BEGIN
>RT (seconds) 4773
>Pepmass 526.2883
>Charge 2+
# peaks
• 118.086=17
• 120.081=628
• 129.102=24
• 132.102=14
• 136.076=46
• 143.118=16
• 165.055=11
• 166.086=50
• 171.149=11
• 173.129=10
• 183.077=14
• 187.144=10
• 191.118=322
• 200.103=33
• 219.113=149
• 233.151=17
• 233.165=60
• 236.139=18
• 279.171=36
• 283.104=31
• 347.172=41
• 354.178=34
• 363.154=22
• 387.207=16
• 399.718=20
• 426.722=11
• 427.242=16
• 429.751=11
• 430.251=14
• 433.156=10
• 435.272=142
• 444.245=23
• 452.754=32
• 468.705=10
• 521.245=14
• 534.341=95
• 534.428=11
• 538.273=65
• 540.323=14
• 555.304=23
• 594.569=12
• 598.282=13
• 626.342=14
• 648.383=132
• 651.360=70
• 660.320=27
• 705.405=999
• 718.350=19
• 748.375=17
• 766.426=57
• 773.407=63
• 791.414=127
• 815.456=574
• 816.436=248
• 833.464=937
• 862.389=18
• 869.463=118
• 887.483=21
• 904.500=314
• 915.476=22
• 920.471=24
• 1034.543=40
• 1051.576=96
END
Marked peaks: {"Imm-F": 120.081, "y1+": 166.086, "a2+": 191.118, "int. AQ": 200.103, "b2+": 219.113, "y2+": 279.171, "b3+": 347.172, "b7++": 387.207, "int. GNVR": 427.242, "y3+": 435.272, "y8-NH3++": 444.245, "y8++": 452.754, "y4+": 534.341, "y5+": 648.383, "y6+": 705.405, "b7+": 773.407, "y7-NH3+": 816.436, "y7+": 833.464, "b8-NH3+": 869.463, "y8+": 904.500, "precursor+": 1051.576}
Candidate: FAQGNVRLF, probability 99%
Modifications: none; Theoretical neutral mass: 1050.5611 Da; Error: +0.9 ppm; Bonds covered: 8 of 8; From protein: Fatty acid 2-hydroxylase (FA2H, Q7L5A8); Position in protein: 191-199; Taxon: Homo sapiens; Precursor neutral mass: 1050.562 Da; Residues the ladder does not order: none

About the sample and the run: Species of origin: Homo sapiens. Sample details: material: primary tumor tissue (colon); clinical group: colorectal adenocarcinoma; extract: HLA class I peptides (W6/32 immunoprecipitation). Enzyme field: none; sample not digested. The experiment used Orbitrap Ascend as its mass spectrometer.